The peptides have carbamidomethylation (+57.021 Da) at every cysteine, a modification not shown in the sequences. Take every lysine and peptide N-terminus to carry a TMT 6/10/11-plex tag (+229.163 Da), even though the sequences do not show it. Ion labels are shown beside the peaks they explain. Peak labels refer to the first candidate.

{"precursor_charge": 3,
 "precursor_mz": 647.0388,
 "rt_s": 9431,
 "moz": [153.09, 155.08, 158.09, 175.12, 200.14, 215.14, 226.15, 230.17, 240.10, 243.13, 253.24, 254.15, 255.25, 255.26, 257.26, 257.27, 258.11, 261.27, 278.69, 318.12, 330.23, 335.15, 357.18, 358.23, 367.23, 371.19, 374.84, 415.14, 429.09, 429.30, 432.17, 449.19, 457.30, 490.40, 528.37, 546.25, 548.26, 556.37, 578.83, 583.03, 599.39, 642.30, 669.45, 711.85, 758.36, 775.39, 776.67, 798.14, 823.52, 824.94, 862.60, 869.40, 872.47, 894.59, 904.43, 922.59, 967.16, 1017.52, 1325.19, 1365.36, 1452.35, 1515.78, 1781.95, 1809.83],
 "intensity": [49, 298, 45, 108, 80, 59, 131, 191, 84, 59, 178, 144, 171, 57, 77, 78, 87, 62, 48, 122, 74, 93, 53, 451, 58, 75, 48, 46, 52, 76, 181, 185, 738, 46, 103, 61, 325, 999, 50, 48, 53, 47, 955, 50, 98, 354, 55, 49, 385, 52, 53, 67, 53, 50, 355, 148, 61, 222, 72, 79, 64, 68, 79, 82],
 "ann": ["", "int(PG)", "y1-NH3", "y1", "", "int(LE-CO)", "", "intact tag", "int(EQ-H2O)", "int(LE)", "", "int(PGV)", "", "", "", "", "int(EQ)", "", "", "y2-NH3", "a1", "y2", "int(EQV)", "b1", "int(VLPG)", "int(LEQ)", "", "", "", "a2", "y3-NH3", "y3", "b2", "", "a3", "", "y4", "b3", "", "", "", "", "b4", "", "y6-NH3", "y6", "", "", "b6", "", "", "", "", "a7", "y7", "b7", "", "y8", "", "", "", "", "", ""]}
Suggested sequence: QVVLPGVLEQVVNCR (prob. 0.99)
Modifications: only the fixed ones | Calculated mass: 1938.0924 Da | Intensity explained: 76% | Bond coverage: 12 of 14 | Protein match: Vacuolar protein sorting-associated protein 35 (A0A3Q2EAN4)

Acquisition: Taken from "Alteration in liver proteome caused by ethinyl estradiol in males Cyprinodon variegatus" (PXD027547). Organism of origin: Cyprinodon variegatus. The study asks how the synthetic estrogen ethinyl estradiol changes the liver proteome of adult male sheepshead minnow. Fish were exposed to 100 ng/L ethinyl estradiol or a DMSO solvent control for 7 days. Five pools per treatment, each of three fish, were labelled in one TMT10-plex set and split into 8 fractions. Digestion of the proteins employed trypsin. Instrument of acquisition: LTQ Orbitrap Elite.